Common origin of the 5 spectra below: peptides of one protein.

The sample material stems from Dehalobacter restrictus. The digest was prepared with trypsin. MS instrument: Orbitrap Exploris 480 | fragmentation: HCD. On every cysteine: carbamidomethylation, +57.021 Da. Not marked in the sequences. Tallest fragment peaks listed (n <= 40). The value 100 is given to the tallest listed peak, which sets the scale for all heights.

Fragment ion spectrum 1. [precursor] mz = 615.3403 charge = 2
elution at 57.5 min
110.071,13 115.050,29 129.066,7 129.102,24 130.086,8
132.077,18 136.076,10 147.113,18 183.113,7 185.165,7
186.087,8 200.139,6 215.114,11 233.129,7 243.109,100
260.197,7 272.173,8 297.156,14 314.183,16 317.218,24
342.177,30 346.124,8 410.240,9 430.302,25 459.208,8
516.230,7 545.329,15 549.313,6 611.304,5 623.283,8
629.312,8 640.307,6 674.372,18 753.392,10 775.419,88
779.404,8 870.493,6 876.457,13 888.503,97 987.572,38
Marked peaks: 147.113 y1 | 260.197 y2 | 317.218 y3 | 430.302 y4 | 545.329 y5 | 674.372 y6 | 775.419 y7 | 888.503 y8 | 987.572 y9 | 115.050 b2 | 243.109 b3 | 342.177 b4 | 129.102 y1-H2O | 130.086 y1-NH3 | 870.493 y8-H2O | 549.313 y10-H2O++ | 215.114 a3 | 314.183 a4 | 186.087 internal-GQ | 346.124 internal-TED | 459.208 internal-ITED
First choice: GGQVITEDLGLK - 99%

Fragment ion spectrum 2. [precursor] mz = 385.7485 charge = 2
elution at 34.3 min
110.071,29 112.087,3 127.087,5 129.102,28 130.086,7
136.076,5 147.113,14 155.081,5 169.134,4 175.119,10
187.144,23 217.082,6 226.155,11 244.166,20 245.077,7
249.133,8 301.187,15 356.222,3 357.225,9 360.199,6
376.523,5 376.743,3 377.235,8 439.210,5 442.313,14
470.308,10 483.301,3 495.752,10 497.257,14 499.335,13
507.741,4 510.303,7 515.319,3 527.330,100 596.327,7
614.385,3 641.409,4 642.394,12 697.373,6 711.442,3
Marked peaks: 147.113 y1 | 244.166 y2 | 301.187 y3 | 515.319 y5 | 614.385 y6 | 357.225 b3 | 470.308 b4 | 527.330 b5 | 129.102 y1-H2O | 130.086 y1-NH3 | 226.155 y2-H2O | 510.303 b5-NH3 | 442.313 a4 | 499.335 a5 | 376.743 precursor-H2O++ | 377.235 precursor-NH3++ | 127.087 internal-GP-CO | 155.081 internal-GP | 112.087 immonium R-NH3
First choice: RVTLGPK - 99%

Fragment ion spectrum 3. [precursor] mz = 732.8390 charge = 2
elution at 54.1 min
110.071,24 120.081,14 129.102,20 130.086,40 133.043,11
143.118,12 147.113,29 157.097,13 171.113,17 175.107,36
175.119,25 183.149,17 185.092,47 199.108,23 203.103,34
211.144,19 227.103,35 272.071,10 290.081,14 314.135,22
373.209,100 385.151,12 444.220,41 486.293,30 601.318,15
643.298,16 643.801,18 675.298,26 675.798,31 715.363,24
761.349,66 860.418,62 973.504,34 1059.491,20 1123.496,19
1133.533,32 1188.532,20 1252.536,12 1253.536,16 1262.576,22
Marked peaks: 147.113 y1 | 373.209 y3 | 486.293 y4 | 601.318 y5 | 761.349 y6 | 860.418 y7 | 973.504 y8 | 1133.533 y9 | 1262.576 y10 | 203.103 b2 | 129.102 y1-H2O | 130.086 y1-NH3 | 185.092 b2-H2O | 314.135 b3-H2O | 175.107 a2 | 183.149 internal-LP-CO | 199.108 internal-PE-CO | 211.144 internal-LP | 227.103 internal-PE | 272.071 internal-EC-H2O | 290.081 internal-EC | 133.043 immonium C(cam)
First choice: TTECLVCDLPEK - 99%

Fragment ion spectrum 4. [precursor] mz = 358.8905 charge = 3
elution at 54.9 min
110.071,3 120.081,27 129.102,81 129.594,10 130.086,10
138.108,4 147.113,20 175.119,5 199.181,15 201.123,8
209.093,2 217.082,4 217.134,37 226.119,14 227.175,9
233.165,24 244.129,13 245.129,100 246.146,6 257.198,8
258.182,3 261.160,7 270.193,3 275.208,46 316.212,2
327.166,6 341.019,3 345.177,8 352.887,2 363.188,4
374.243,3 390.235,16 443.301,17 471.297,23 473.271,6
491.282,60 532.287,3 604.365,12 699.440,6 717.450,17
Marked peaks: 147.113 y1 | 275.208 y2 | 138.108 y2++ | 390.235 y3 | 491.282 y4 | 246.146 y4++ | 604.365 y5 | 717.450 y6 | 245.129 b2 | 471.297 b4 | 129.102 y1-H2O | 130.086 y1-NH3 | 257.198 y2-H2O | 258.182 y2-NH3 | 129.594 y2-NH3++ | 473.271 y4-H2O | 699.440 y6-H2O | 217.134 a2 | 443.301 a4 | 352.887 precursor-H2O+++ | 199.181 internal-IL-CO | 217.082 internal-TD | 227.175 internal-IL | 233.165 internal-FI-CO | 244.129 internal-DK | 261.160 internal-FI | 327.166 internal-TDK-H2O | 345.177 internal-TDK | 374.243 internal-FIL | 120.081 immonium F
First choice: PFILITDKK - 99%

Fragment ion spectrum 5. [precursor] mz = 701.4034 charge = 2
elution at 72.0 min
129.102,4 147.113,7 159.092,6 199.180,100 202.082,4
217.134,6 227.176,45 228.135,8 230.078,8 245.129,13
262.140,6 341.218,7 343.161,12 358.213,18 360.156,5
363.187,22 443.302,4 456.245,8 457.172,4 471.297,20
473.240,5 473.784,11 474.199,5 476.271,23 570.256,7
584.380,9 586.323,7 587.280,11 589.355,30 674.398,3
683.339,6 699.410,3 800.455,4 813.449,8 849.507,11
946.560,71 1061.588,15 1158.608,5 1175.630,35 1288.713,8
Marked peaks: 147.113 y1 | 262.140 y2 | 363.187 y3 | 476.271 y4 | 589.355 y5 | 849.507 y7 | 946.560 y8 | 473.784 y8++ | 1061.588 y9 | 1175.630 y10 | 1288.713 y11 | 227.176 b2 | 341.218 b3 | 456.245 b4 | 813.449 b7 | 129.102 y1-H2O | 1158.608 y10-NH3 | 683.339 b6-NH3 | 199.180 a2 | 202.082 internal-ND-CO | 217.134 internal-PF-CO | 228.135 internal-LN | 230.078 internal-ND | 245.129 internal-PF | 343.161 internal-LND | 358.213 internal-PFI | 360.156 internal-DPF | 471.297 internal-PFIL | 473.240 internal-DPFI | 474.199 internal-NDPF | 584.380 internal-PFILI
First choice: ILNDPFILITDK - 99%

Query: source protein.
Chaperonin GroEL (groL, A0A857DKG4).

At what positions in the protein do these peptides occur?
RVTLGPK (27-33), ILNDPFILITDK (212-223), PFILITDKK (216-224), GGQVITEDLGLK (295-306), TTECLVCDLPEK (513-524).

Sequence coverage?
Sequence coverage: 44/544 residues, 8%.